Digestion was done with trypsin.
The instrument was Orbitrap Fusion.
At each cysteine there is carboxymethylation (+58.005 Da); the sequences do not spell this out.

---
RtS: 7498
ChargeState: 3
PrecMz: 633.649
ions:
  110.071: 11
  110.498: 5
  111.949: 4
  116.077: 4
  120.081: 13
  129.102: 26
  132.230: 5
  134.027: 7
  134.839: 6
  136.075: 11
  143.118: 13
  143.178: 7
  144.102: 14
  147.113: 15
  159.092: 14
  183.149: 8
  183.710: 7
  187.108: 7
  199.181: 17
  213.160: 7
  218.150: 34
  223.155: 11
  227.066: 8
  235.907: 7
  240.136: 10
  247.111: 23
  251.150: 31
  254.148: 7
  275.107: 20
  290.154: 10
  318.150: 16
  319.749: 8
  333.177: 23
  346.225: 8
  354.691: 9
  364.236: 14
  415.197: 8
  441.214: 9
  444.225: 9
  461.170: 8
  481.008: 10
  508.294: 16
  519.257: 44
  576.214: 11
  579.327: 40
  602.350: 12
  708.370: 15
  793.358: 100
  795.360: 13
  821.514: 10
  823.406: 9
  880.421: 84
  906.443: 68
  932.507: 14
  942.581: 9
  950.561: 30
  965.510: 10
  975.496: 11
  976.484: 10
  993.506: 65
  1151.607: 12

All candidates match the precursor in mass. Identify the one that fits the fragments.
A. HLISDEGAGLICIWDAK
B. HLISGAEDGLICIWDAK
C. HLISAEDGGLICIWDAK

HLISGAEDGLICIWDAK, choice B. The number of matched b and y ions is 11 for A, 15 for B and 11 for C.

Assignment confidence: confident, 99%
Interpreted peaks:
- y6, 793.358
- b9, 880.421
- y7, 906.443
- b10, 993.506
- y4, 519.257
- b6, 579.327
- y2, 218.150
- b2, 251.150
- y1-H2O, 129.102
- y3, 333.177
- internal IC-CO, 247.111
- internal IC, 275.107
- b5, 508.294
- b7, 708.370
- y1, 147.113
- imm(W), 159.092
- b3, 364.236
- internal CIWD, 576.214
- a2, 223.155
- b10-H2O, 975.496
- imm(H), 110.071
- a10, 965.510
- b7++, 354.691
- b8, 823.406
- b3-H2O, 346.225
- internal IWD, 415.197